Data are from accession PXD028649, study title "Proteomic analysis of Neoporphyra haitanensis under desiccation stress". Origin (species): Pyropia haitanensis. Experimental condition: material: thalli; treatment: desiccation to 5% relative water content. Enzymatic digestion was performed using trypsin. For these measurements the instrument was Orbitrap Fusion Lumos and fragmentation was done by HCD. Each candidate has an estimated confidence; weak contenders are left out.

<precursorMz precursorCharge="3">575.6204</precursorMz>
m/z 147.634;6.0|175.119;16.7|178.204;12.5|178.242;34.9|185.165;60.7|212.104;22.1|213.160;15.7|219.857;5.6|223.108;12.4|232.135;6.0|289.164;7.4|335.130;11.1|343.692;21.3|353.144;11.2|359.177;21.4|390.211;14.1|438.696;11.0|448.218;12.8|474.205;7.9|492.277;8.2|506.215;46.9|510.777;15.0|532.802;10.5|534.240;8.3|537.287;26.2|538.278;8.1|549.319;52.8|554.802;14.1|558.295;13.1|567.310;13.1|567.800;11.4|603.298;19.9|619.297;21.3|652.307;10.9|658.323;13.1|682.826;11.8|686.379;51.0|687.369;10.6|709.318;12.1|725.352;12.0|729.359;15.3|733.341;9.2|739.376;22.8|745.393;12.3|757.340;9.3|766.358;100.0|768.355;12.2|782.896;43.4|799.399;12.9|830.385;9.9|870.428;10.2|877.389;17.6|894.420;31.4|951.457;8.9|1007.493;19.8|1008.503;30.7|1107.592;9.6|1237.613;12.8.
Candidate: VIPNFM(+15.99)IQGGDFTNR
Estimated confidence: 0.99
Competing matches: none found
Monoisotopic mass: 1723.8352 Da | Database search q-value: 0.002 | Measured neutral mass: 1723.839 Da
Fragment assignments: 175.12 y1; 185.17 a2; 213.16 b2; 289.16 y2; 390.21 y3; 438.70 y8-H2O++; 537.29 y4; 652.31 y5; 709.32 y6; 766.36 y7; 877.39 y8-NH3; 894.42 y8; 1007.49 y9